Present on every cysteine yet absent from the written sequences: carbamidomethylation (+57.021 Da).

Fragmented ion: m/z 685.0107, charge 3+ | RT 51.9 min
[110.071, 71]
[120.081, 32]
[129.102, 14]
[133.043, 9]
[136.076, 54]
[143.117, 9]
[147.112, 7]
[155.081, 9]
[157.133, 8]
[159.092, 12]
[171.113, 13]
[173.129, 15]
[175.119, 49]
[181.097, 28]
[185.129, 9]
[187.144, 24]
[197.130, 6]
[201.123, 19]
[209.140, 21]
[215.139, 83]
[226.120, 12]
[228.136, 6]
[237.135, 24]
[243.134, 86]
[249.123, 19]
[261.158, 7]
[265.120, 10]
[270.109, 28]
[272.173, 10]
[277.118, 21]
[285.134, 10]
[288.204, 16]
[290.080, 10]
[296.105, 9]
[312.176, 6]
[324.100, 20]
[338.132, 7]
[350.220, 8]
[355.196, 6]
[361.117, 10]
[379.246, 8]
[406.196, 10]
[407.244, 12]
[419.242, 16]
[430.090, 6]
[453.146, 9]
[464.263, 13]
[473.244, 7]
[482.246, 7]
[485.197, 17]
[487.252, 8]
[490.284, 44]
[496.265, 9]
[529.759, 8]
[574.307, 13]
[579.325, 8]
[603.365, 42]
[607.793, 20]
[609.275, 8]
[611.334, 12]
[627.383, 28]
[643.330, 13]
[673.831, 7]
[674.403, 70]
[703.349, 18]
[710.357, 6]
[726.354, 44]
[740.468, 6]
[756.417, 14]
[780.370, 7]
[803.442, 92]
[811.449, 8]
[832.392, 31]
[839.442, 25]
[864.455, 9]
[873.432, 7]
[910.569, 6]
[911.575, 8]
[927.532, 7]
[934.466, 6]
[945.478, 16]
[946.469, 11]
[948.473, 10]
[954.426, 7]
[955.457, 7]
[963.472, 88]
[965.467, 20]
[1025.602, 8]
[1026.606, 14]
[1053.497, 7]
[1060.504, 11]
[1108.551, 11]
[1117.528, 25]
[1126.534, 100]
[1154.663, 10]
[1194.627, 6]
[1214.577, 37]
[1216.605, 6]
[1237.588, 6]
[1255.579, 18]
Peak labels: [(110.071, "immonium H"), (136.076, "immonium Y"), (175.119, "y1"), (726.354, "b6"), (1214.577, "y10"), (120.081, "immonium F"), (832.392, "y6"), (270.109, "int PGD"), (839.442, "b7"), (1117.528, "y9"), (237.135, "b2"), (209.140, "a2"), (607.793, "y10++"), (703.349, "y5"), (945.478, "y7"), (574.307, "y4"), (464.263, "b4"), (611.334, "b5"), (1108.551, "b10"), (1060.504, "y8"), (811.449, "a7"), (350.220, "b3"), (473.244, "y7++"), (312.176, "y2")]
Proposed peptides:
1) HVINFDLPGDIEEYVHR, probability 0.99
Elemental formula: C93H137N25O28 | Calculated mass: 2052.0065 Da | Error: +1.8 ppm | Share of listed intensity explained: 30% | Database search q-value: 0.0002 | Precursor neutral mass: 2052.010 Da

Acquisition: The analysed material came from Bos taurus. Sample details: strain: Holstein; material: rumen epithelium. Proteolysis was carried out with trypsin. The instrument in this experiment was Q Exactive HF; ions were fragmented by HCD.